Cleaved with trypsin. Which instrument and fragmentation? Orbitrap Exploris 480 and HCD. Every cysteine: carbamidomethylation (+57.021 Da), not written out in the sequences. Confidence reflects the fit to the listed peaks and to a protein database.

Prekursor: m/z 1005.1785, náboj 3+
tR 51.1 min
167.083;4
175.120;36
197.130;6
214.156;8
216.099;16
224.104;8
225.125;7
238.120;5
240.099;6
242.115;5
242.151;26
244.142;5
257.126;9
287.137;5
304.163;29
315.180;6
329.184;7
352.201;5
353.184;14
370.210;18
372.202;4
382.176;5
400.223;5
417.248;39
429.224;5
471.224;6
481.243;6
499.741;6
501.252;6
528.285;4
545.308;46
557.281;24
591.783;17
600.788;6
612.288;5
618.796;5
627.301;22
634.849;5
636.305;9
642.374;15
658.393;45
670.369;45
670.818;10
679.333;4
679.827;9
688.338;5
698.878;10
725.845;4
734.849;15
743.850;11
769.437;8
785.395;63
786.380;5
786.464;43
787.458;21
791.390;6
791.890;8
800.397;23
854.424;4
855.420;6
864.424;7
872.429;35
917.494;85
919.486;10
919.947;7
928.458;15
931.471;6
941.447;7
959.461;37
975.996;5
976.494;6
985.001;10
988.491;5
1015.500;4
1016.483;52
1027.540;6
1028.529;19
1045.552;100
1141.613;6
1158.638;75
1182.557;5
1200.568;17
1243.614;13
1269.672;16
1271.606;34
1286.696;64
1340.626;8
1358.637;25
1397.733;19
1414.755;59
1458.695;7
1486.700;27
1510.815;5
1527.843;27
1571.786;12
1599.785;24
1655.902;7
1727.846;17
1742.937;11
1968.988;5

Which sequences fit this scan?
RSAGGQLN[Deamidated]SSGPSASQLQQLQMQLQLER, probability 99%

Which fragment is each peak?
y(1) = 175.120; internal-QL-CO = 214.156; internal-SQ = 216.099; internal-SGP-H2O = 224.104; internal-SGP = 242.115; internal-QL = 242.151; b(2) = 244.142; internal-QQ = 257.126; y(2)-NH3 = 287.137; y(2) = 304.163; b(3) = 315.180; internal-SQL = 329.184; internal-QLQ = 370.210; b(4) = 372.202; y(3)-NH3 = 400.223; y(3) = 417.248; b(5) = 429.224; b(10)-H2O²⁺ = 471.224; b(11)-H2O²⁺ = 499.741; internal-QLQM = 501.252; y(4)-NH3 = 528.285; y(4) = 545.308; b(6) = 557.281; b(13)-H2O²⁺ = 591.783; b(13)²⁺ = 600.788; b(14)-H2O²⁺ = 627.301; y(10)-H2O²⁺ = 634.849; b(14)²⁺ = 636.305; a(7) = 642.374; y(5) = 658.393; b(7) = 670.369; b(15)-H2O²⁺ = 670.818; b(15)²⁺ = 679.827; y(11)-H2O²⁺ = 698.878; b(16)-H2O²⁺ = 734.849; b(16)²⁺ = 743.850; b(8) = 785.395; b(17)-H2O²⁺ = 791.390; b(17)-H2O²⁺+i = 791.890; b(17)²⁺ = 800.397; b(9)-H2O = 854.424; b(18)-H2O²⁺ = 855.420; b(18)²⁺ = 864.424; b(9) = 872.429; y(7) = 917.494; b(19)-NH3²⁺ = 919.947; b(19)²⁺ = 928.458; a(10) = 931.471; b(10)-H2O = 941.447; b(10) = 959.461; b(20)-H2O²⁺ = 975.996; b(20)-H2O²⁺+i = 976.494; b(20)²⁺ = 985.001; a(11) = 988.491; b(11) = 1016.483; y(8)-H2O = 1027.540; y(8)-NH3 = 1028.529; y(8) = 1045.552; y(9)-NH3 = 1141.613; y(9) = 1158.638; b(13)-H2O = 1182.557; b(13) = 1200.568; a(14) = 1243.614; y(10)-NH3 = 1269.672; b(14) = 1271.606; y(10) = 1286.696; b(15)-H2O = 1340.626; b(15) = 1358.637; y(11)-NH3 = 1397.733; y(11) = 1414.755; a(16) = 1458.695; b(16) = 1486.700; y(12)-NH3 = 1510.815; y(12) = 1527.843; a(17) = 1571.786; b(17) = 1599.785; y(13) = 1655.902; b(18) = 1727.846; y(14) = 1742.937; b(20) = 1968.988

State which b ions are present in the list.
b2, b3, b4, b5, b6, b7, b8, b9, b10, b11, b13, b14, b15, b16, b17, b18, b19 and b20.

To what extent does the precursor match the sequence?
Using the theoretical m/z of 1005.1755, one obtains an error of +3.0 ppm.

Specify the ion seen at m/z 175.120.
It is y(1) at m/z 175.120: the last residue (R), charge 1+.